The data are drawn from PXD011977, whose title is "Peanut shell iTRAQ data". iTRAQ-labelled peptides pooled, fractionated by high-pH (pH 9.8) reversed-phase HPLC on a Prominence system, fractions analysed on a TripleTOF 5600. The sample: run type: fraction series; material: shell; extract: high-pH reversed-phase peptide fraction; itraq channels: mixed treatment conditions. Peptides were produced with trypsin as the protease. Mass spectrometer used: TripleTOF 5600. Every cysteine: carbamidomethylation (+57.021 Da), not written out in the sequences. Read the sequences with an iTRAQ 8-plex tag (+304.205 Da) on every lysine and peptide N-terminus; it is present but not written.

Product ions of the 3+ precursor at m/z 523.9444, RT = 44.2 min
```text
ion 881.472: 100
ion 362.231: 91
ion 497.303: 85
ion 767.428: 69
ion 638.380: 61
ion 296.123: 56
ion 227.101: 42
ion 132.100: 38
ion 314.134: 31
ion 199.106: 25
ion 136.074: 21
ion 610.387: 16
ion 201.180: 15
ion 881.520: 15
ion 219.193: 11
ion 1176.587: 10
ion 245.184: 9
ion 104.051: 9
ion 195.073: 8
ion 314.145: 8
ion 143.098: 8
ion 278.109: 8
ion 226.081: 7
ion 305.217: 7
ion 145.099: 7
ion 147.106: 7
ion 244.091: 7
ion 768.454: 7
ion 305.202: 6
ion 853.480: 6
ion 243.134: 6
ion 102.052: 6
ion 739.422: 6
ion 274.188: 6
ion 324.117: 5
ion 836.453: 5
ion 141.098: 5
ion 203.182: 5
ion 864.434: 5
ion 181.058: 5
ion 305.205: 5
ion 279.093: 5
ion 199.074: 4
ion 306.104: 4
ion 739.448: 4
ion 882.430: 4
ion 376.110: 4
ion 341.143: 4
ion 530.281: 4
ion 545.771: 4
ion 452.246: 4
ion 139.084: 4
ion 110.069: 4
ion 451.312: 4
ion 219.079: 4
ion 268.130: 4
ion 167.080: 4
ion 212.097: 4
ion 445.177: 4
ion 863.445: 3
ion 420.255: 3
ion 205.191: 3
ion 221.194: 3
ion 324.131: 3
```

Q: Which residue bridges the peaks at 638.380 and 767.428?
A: Between the peaks lies a gap of 129.048, matching glutamate (E), for which the residue mass is 129.043.

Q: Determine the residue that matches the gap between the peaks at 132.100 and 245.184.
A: Delta = 113.084; match: leucine or isoleucine (L/I) (residue mass 113.084).

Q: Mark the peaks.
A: y1 +L 132.10 | y2 +L 245.18 | b1 +G 362.23 | b3 +YI 638.38 | b4 +E 767.43 | b5 +N 881.47 | b5-18 863.45 | b5-17 864.43 | b8-18 1176.59 | a2 497.30 | a3 610.39 | a4 739.42 | int PE-28 199.11 | int SM 219.08 | int EN-18 226.08 | int PE 227.10 | int IE 243.13 | int EN 244.09 | int PES-18 296.12 | int PES 314.13 | int ENP 341.14 | int PESM 445.18 | imm(M) 104.05 | imm(Y) 136.07

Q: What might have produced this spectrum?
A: {"GYIENPESMLL": "99%"}

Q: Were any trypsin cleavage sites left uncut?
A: Missed sites: 0.

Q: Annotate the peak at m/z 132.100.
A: m/z 132.100 is labelled y1, which refers to the last residue (L), charge 1+.

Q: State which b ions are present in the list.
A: b1, b3, b4 and b5.